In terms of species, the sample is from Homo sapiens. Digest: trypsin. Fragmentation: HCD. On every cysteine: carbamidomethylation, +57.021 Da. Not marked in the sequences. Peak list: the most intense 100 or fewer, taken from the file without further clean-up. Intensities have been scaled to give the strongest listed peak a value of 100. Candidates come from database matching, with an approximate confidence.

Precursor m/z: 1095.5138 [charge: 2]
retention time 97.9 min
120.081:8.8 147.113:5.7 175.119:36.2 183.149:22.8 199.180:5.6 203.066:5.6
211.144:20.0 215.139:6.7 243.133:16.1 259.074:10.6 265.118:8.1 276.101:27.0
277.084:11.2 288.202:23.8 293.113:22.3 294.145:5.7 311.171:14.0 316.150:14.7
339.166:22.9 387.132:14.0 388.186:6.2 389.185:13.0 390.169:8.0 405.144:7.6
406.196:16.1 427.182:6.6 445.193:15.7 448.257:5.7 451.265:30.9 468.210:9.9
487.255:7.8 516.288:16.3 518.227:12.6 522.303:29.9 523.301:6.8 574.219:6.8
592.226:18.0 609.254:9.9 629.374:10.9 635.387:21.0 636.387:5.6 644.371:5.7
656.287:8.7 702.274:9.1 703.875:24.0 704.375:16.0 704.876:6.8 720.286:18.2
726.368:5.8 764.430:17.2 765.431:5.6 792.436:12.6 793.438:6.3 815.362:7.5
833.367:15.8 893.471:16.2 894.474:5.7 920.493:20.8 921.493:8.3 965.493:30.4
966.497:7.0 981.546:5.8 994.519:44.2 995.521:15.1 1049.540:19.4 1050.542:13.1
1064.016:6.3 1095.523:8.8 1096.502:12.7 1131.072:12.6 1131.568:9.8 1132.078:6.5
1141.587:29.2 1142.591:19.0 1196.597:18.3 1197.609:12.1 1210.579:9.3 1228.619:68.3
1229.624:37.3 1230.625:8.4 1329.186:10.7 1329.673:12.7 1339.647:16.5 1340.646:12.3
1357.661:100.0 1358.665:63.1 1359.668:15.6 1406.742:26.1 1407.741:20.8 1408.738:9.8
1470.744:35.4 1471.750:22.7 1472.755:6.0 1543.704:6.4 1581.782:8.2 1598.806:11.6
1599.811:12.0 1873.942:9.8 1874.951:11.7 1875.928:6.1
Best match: SDLEM[Oxidation]QIESFTEELAYLR, 0.99
Mods: oxidation on M5 | Chemical formula: C95H148N22O35S | Error: -3.1 ppm | Explained intensity: 62% | Protein: Keratin, type I cytoskeletal 24 (KRT24, Q2M2I5) | Species: Homo sapiens | Order not shown by the fragments: S1-D2
Identified fragments:
- F immonium, 120.081
- y1, 175.119
- b2, 203.066
- int(LE-CO), 215.139
- int(LE), 243.133
- int(EM[Oxidation]-H2O), 259.074
- int(M[Oxidation]Q), 276.101
- int(EM[Oxidation]), 277.084
- y2, 288.202
- b3, 316.150
- int(EM[Oxidation]Q-H2O), 387.132
- int(M[Oxidation]QI), 389.185
- int(LEM[Oxidation]), 390.169
- int(EM[Oxidation]Q), 405.144
- b4-H2O, 427.182
- b4, 445.193
- y3, 451.265
- int(LEM[Oxidation]Q), 518.227
- y4, 522.303
- b5-H2O, 574.219
- b5, 592.226
- y5, 635.387
- y5 M+1, 636.387
- b6-CH4SO, 656.287
- b6-H2O, 702.274
- b6, 720.286
- y6, 764.430
- y6 M+1, 765.431
- b7-H2O, 815.362
- b7, 833.367
- y7, 893.471
- y7 M+1, 894.474
- y8, 994.519
- y8 M+1, 995.521
- y9, 1141.587
- y9 M+1, 1142.591
- y10, 1228.619
- y10 M+1, 1229.624
- y10 M+2, 1230.625
- y11-H2O, 1339.647
- y11-H2O M+1, 1340.646
- y11, 1357.661
- y11 M+1, 1358.665
- y11 M+2, 1359.668
- y12, 1470.744
- y12 M+1, 1471.750
- y12 M+2, 1472.755
- y13-NH3, 1581.782
- y13, 1598.806
- y13 M+1, 1599.811